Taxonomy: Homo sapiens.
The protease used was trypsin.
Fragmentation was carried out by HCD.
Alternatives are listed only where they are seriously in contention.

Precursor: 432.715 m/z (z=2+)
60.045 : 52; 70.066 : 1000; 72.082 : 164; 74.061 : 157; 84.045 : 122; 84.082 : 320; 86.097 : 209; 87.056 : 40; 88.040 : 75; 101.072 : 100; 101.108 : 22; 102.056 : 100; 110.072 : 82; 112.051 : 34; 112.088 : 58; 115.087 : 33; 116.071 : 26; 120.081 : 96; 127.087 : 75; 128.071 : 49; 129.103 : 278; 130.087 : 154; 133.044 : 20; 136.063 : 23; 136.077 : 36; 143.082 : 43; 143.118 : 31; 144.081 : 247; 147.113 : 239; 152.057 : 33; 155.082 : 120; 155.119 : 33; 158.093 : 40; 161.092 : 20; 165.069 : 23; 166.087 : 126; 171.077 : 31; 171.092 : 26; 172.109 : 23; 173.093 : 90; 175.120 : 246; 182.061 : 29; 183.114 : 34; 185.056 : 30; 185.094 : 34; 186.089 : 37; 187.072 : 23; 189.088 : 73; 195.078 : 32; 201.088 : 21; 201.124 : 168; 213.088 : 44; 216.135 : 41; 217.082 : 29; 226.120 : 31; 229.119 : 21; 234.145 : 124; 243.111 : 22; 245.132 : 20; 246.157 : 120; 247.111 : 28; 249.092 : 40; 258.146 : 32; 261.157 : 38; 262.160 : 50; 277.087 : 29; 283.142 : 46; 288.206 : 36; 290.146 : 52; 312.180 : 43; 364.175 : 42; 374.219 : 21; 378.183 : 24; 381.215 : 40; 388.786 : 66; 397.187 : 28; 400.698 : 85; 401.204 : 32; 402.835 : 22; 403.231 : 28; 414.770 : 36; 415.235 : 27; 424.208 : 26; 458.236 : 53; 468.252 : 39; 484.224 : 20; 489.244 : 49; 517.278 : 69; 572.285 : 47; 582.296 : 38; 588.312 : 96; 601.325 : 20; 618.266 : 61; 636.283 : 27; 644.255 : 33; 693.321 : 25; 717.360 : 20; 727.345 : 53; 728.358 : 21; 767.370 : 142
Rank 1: PGQNSFSK
Match confidence: near certain
Mods: none; Chemical formula: C37H57N11O13; Share of listed intensity explained: 44%; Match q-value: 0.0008; Species: Homo sapiens; Neutral mass: 863.415 Da
Assignments:
imm. S 60.045
imm. P 70.066
imm. Q-NH3 84.045
imm. K-NH3 84.082
imm. N 87.056
imm. Q 101.072
imm. K 101.108
imm. F 120.081
a(2)+ 127.087
y(1)-H2O+ 129.103
y(1)-NH3+ 130.087
y(1)+ 147.113
b(2)+ 155.082
y(2)-H2O+ 216.135
y(2)+ 234.145
b(3)+ 283.142
y(3)+ 381.215
b(4)+ 397.187
parent-NH3++ 424.208
y(4)+ 468.252
b(5)+ 484.224
y(5)+ 582.296
y(6)-NH3+ 693.321
y(7)+ 767.370